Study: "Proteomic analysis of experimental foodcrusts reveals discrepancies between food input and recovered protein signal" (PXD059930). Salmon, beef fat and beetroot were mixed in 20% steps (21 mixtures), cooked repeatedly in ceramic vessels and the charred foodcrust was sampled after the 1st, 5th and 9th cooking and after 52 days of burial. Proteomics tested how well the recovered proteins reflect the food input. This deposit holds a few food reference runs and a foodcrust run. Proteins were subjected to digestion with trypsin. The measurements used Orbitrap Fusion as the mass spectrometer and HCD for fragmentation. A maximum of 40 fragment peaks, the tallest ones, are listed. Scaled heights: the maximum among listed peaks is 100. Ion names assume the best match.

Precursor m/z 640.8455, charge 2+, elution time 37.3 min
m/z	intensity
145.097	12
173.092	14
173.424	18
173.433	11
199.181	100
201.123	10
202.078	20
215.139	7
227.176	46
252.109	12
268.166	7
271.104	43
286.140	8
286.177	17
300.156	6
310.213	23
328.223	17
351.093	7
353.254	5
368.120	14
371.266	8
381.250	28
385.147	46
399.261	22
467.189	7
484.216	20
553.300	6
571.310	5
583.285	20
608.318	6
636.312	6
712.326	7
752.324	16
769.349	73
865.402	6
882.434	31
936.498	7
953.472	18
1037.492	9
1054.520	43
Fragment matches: 199.18 is a2, 769.35 is y7, 227.18 is b2, 385.15 is y3, 1054.52 is y10, 271.10 is y2, 882.43 is y8, 381.25 is b4-H2O, 310.21 is b3-H2O, 399.26 is b4, 484.22 is y4, 583.29 is y5, 953.47 is y9, 328.22 is b3, 286.18 is int ITA, 752.32 is y7-NH3, 368.12 is y3-NH3, 173.09 is int TA, 145.10 is int TA-CO, 252.11 is int NH, 1037.49 is y10-NH3, 371.27 is a4, 286.14 is int GEV, 467.19 is y4-NH3, 215.14 is int IT, 268.17 is int ITA-H2O, 712.33 is y6, 865.40 is y8-NH3, 300.16 is int IGE
Proposed sequence: LITAIGEVVNHD
Est. probability: 0.99
Lower-ranked matches: none found
Modified residues: none | Chemical formula: C56H93N15O19 | Monoisotopic mass: 1279.6772 Da | Mass error: -0.6 ppm | Explained intensity: 87% | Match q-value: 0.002 | Protein match: Alpha-1,4 glucan phosphorylase (pygma, A0A1S3L2W8) | Specificity: one end was not made by the enzyme | Residues the ladder does not order: H11-D12